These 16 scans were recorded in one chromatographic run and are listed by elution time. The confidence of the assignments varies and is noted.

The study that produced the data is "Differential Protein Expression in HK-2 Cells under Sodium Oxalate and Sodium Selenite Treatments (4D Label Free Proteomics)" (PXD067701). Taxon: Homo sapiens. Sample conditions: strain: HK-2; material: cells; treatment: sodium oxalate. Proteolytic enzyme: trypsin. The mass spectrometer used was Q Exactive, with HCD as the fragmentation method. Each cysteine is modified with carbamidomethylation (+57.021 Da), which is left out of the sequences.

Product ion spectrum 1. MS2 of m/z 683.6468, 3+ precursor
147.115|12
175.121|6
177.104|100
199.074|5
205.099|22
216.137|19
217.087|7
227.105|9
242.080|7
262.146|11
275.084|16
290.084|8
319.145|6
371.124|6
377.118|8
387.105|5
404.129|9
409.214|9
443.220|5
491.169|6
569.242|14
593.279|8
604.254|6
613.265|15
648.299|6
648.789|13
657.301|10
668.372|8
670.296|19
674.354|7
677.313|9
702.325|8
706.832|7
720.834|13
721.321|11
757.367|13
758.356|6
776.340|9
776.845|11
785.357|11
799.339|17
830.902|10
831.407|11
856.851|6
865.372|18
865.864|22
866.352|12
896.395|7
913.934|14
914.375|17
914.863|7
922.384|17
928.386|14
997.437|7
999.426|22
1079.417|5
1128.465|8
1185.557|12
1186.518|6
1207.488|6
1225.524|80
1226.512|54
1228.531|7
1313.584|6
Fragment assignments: {"y1 +R": 175.121, "y3 +HM": 443.220, "y5 +CV": 702.325, "y7 +GH": 896.395, "y8 +T": 997.437, "y10 2+ +ST": 593.279, "y11 +Q": 1313.584, "y11 2+": 657.301, "y12 2+ +V": 706.832, "y13 2+ +T": 757.367, "y14 2+ +F": 830.902, "y11-H2O 2+": 648.299, "y11-NH3 2+": 648.789, "b3-H2O": 242.080, "b4-H2O": 371.124, "y14 2+ 13C": 831.407}
Leading candidate: GDSEFTVQSTTGHCVHMR (90%)

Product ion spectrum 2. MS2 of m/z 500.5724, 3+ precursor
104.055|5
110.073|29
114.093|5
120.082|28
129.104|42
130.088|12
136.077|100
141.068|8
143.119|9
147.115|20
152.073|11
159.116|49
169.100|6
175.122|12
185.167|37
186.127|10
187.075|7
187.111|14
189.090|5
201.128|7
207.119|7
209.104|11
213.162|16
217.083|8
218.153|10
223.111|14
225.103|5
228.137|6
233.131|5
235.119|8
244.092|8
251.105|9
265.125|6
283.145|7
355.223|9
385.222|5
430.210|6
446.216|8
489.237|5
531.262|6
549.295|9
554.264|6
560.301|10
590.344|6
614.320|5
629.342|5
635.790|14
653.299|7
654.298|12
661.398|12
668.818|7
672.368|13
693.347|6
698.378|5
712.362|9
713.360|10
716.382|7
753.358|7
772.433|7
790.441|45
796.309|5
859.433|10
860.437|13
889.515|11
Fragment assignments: {"y1 +K": 147.115, "y6": 560.301, "y12 2+": 668.818, "y1-H2O": 129.104, "y1-NH3": 130.088, "y2-NH3": 187.111, "a2": 233.131, "internal EGG": 244.092, "imm. H": 110.073, "imm. Y": 136.077}
Leading candidate: YPYEHSYGLEGGK (45%)

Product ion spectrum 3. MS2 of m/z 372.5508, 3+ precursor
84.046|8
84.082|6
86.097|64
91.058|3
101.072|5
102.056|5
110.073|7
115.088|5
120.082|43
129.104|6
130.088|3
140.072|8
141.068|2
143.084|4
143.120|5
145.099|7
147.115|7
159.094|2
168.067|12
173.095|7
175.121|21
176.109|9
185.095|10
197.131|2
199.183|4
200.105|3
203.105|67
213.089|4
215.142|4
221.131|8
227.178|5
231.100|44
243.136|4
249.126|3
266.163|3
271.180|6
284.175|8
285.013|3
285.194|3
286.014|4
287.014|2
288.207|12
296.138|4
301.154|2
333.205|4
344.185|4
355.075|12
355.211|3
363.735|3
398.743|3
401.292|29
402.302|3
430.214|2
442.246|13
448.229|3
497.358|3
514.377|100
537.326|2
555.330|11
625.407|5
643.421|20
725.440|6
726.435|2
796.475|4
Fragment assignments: {"y1 +K": 147.115, "y2 +H": 284.175, "y3 +A": 355.211, "y4 +S": 442.246, "y5 +L": 555.330, "y7 +GI": 725.440, "y8 +A": 796.475, "y8 2+": 398.743, "b2 +FT": 249.126, "b5 +AAG": 448.229, "y1-H2O": 129.104, "y1-NH3": 130.088, "y2-H2O": 266.163, "y5-H2O": 537.326, "b5-H2O": 430.214, "a2": 221.131, "internal AAG": 200.105, "internal SAH": 296.138, "internal TAAG": 301.154, "imm. K-NH3": 84.082, "imm. L/I": 86.097, "imm. H": 110.073, "imm. F": 120.082}
Leading candidate: FTAAGILSAHK (99%)

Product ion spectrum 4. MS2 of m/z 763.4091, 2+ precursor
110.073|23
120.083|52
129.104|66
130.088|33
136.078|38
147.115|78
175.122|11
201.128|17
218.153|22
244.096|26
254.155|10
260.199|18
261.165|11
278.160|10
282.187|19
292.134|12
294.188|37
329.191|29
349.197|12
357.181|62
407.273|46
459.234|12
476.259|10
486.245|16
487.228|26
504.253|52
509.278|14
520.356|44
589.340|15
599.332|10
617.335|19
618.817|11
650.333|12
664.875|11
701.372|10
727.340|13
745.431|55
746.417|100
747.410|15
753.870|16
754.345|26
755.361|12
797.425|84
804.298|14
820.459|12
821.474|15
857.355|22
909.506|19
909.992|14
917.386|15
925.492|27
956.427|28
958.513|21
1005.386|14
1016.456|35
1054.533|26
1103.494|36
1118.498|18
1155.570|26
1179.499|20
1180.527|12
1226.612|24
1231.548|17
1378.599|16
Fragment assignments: {"y1 +R": 175.122, "y3 +GP": 329.191, "y7": 797.425, "y8 +Q": 925.492, "y9 +E": 1054.533, "y10 +T": 1155.570, "y11 +A": 1226.612, "b2 +LS": 201.128, "b3-H2O": 282.187}
Leading candidate: LSVATEQPELEGPR (90%)

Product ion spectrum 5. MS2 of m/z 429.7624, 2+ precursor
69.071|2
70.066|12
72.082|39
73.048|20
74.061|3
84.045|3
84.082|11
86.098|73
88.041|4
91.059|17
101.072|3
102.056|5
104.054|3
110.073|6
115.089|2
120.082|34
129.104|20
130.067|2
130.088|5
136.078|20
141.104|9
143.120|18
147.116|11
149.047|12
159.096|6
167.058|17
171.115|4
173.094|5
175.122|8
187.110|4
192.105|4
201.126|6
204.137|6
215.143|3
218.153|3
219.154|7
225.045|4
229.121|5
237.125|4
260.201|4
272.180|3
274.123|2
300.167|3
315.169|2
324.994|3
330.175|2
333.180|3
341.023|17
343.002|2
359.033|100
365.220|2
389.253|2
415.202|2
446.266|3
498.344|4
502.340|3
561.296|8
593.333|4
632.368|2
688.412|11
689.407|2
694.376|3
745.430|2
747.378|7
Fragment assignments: none made
Leading candidate: unknown

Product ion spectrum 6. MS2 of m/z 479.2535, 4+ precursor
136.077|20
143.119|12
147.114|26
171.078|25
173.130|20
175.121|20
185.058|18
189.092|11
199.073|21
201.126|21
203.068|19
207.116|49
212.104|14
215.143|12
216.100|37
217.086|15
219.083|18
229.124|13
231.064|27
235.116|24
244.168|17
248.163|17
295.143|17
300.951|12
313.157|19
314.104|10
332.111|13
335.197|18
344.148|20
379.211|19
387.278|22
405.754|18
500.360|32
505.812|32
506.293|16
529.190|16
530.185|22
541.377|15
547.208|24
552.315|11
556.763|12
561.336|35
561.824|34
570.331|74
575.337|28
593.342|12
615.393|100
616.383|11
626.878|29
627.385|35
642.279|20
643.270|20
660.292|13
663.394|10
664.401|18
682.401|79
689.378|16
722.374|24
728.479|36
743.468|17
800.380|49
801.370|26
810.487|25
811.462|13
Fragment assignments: {"y1 +R": 175.121, "y3 +FG": 379.211, "y5 +PV": 575.337, "y6 +N": 689.378, "b5 2+": 344.148, "b6 +I": 800.380, "b9 2+ +PNT": 556.763, "imm. Y": 136.077}
Leading candidate: DRDHYIPNTLNPVFGR (85%)

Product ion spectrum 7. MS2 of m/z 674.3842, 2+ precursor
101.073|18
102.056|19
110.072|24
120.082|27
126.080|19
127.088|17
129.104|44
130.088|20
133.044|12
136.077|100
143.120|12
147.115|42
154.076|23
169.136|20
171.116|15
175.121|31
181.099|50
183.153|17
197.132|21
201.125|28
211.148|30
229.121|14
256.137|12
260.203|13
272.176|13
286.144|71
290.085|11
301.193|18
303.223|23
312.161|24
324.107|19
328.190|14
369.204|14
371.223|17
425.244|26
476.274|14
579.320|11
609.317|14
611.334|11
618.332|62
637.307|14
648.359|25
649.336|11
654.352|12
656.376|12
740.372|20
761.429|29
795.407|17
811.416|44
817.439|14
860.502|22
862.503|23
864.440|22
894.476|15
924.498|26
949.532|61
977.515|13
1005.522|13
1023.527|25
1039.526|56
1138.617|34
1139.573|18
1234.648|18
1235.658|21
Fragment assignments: {"y1 +K": 147.115, "y2 +I": 260.203, "y4 +SE": 476.274, "y6 +TA": 648.359, "y7 +L": 761.429, "y8 +T": 862.503, "y9 +S": 949.532, "y12 +GDL": 1234.648, "b2 +IG": 171.116, "b3 +D": 286.144, "y1-H2O": 129.104, "y1-NH3": 130.088, "y3-H2O": 371.223, "y12-NH3 2+": 609.317, "a2": 143.120, "imm. E": 102.056, "y12 13C": 1235.658}
Leading candidate: IGDLSTLTASEIK (99%)

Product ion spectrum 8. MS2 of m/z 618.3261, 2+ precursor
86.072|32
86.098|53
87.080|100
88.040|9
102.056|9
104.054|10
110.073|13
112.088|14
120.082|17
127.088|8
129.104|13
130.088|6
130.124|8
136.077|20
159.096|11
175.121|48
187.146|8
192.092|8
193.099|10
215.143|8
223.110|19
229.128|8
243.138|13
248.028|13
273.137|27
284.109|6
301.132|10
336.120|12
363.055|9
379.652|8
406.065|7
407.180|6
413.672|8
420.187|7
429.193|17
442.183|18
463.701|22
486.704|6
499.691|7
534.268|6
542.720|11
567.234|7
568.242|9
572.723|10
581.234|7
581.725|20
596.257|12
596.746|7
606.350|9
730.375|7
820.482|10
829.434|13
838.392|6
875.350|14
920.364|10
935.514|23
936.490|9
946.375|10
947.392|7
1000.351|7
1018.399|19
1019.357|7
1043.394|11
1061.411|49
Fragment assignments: {"y6": 606.350, "y8 +TL": 820.482, "y9 +D": 935.514, "b2 +NW": 301.132, "y1-H2O": 129.104, "y1-NH3": 130.088, "a2": 273.137, "imm. L/I": 86.098, "imm. D": 88.040}
Leading candidate: NWDTLASTLSK (50%)

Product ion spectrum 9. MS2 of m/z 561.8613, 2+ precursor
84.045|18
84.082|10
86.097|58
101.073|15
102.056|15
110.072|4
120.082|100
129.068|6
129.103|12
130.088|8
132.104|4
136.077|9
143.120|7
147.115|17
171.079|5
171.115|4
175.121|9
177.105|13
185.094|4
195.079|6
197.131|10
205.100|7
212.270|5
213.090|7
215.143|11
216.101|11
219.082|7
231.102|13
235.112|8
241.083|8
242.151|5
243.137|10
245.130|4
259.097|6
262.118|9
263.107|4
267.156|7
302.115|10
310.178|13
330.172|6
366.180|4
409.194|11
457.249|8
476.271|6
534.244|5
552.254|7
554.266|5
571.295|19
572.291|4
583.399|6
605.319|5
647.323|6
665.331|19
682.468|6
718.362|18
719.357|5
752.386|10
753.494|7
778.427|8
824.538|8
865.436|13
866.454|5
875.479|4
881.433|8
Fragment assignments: {"y1 +R": 175.121, "y5": 583.399, "y6 +V": 682.468, "y8 +AA": 824.538, "b2 +GL": 171.115, "a2": 143.120, "imm. Q-NH3": 84.045, "imm. L/I": 86.097, "imm. Q": 101.073}
Leading candidate: GLQAAVVLPVR (75%)

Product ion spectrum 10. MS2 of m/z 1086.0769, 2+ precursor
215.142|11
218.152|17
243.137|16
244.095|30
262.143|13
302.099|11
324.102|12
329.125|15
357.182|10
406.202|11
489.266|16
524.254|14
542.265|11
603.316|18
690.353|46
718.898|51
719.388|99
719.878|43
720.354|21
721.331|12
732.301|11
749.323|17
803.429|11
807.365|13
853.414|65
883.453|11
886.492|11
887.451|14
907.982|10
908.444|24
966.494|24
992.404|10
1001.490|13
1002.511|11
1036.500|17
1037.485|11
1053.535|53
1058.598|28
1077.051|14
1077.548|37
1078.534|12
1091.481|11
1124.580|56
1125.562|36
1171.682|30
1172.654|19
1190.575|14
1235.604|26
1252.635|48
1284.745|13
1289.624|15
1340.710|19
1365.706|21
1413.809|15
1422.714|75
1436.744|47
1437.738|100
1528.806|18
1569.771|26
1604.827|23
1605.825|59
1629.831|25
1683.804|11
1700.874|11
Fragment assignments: none made
Leading candidate: no reliable match

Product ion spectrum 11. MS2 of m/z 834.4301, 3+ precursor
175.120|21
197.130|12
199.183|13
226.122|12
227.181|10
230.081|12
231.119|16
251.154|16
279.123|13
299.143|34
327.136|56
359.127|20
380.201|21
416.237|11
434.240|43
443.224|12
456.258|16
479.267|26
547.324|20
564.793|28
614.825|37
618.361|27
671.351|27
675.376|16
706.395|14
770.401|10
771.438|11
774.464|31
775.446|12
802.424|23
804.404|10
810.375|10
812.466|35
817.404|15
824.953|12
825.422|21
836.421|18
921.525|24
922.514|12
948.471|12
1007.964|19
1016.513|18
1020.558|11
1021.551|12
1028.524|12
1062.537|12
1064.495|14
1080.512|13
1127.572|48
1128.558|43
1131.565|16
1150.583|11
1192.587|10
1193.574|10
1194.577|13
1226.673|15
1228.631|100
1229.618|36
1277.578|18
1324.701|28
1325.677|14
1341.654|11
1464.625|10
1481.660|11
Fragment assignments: none made
Leading candidate: no peptide assigned

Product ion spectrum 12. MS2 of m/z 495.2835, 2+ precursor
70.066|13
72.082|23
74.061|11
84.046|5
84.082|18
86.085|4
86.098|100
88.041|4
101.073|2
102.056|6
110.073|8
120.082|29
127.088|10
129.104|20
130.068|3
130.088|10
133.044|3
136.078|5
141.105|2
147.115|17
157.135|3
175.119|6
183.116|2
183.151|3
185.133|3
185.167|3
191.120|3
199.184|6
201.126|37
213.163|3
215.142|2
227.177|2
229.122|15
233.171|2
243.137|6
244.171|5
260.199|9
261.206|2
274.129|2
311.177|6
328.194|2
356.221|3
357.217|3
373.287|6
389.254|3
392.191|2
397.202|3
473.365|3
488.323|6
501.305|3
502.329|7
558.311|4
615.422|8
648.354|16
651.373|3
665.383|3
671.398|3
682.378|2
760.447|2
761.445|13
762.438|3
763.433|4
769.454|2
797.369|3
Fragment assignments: {"y1 +R": 175.119, "y3 +LT": 389.254, "y4 +V": 488.323, "y5 +C": 648.354, "y6 +L": 761.445, "b2 +DI": 229.122, "a1": 88.041, "a2": 201.126, "internal VL-CO": 185.167, "internal VL": 213.163, "internal LT": 215.142, "internal IL": 227.177, "imm. V": 72.082, "imm. T": 74.061, "imm. L/I": 86.098, "imm. C(cam)": 133.044}
Leading candidate: DILCVLTR (70%)

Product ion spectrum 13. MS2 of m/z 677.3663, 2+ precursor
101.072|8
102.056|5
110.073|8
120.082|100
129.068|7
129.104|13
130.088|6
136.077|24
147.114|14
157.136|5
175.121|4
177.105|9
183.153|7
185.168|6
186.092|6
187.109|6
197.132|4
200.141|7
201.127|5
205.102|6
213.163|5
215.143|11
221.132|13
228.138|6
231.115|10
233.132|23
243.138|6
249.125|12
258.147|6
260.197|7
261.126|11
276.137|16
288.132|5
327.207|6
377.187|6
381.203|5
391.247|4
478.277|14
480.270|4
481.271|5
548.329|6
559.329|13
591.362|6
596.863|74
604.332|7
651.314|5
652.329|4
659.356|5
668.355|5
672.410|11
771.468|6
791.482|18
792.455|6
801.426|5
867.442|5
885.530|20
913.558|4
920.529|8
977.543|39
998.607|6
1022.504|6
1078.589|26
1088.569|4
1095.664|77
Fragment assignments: none made
Leading candidate: no confident match

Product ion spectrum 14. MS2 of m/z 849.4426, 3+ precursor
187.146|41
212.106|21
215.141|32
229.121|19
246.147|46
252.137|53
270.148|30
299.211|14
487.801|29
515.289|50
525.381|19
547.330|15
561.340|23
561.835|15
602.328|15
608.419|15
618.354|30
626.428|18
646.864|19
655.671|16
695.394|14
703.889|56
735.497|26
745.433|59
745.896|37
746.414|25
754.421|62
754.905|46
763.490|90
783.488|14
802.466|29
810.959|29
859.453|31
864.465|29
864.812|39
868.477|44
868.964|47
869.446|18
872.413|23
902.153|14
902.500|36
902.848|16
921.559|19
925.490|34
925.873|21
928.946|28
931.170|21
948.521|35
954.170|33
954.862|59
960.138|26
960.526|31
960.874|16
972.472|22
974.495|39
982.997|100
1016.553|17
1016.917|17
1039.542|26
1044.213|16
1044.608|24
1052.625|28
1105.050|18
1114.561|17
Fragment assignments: {"y10": 1114.561, "y16 2+": 872.413, "y17 2+ +L": 928.946, "b3-H2O": 212.106}
Leading candidate: GTAFVTLLN[Deamidated]GEQAEAAINAFHQSR (45%)

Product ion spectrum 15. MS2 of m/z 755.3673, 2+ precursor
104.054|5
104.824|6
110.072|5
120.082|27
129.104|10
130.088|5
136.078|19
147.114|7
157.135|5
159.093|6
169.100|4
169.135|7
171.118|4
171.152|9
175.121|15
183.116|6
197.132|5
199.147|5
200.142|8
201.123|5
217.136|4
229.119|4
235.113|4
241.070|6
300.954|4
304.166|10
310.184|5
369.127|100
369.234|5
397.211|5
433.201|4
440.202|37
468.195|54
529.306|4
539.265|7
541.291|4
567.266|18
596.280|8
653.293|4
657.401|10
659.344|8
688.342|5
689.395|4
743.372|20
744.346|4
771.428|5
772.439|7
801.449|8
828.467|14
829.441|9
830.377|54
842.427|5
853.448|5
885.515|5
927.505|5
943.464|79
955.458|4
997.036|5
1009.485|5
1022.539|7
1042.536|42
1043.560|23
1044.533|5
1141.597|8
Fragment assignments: {"y1 +R": 175.121, "y2 +E": 304.166, "y4 +YE": 596.280, "y6 +SF": 830.377, "y7 +I": 943.464, "y8 +V": 1042.536, "y9 +V": 1141.597, "b3 +CPQ[Ammonia-loss]": 369.127, "b4 +V": 468.195, "b5 +V": 567.266, "a4": 440.202, "internal VV-CO": 171.152, "internal VV": 199.147, "imm. F": 120.082, "imm. Y": 136.078}
Leading candidate: CPQ[Ammonia-loss]VVISFYEER (70%)

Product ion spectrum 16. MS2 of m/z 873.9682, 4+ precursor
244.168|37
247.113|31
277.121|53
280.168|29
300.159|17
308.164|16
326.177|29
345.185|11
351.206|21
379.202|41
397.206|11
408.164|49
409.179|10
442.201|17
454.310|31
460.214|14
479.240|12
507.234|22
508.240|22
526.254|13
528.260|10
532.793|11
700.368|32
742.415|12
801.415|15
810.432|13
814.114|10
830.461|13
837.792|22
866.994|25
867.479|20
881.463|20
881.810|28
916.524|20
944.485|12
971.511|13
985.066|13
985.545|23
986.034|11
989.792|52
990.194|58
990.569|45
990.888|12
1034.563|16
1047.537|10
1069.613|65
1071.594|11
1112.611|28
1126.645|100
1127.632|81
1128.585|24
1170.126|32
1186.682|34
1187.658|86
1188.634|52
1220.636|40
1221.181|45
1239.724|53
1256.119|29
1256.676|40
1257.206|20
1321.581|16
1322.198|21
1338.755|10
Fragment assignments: {"y9 2+": 532.793, "y14 2+": 810.432, "y16 2+ +VI": 916.524, "y18 2+ +VH": 1034.563, "y20 2+ +GV": 1112.611, "y21 2+ +N[Deamidated]": 1170.126, "y22 2+ +T": 1220.636, "y22 3+": 814.114, "y23 3+ +A": 837.792, "y24 3+ +M": 881.463, "b3 +EPV": 326.177, "b4 +A": 397.206, "b5 +E": 526.254, "y9-NH3": 1047.537, "y14-H2O 2+": 801.415, "b3-H2O": 308.164, "b4-H2O": 379.202, "b5-H2O": 508.240}
Leading candidate: EPVAEPDIMATN[Deamidated]GVVHVITNVLQPPANRPQER (80%)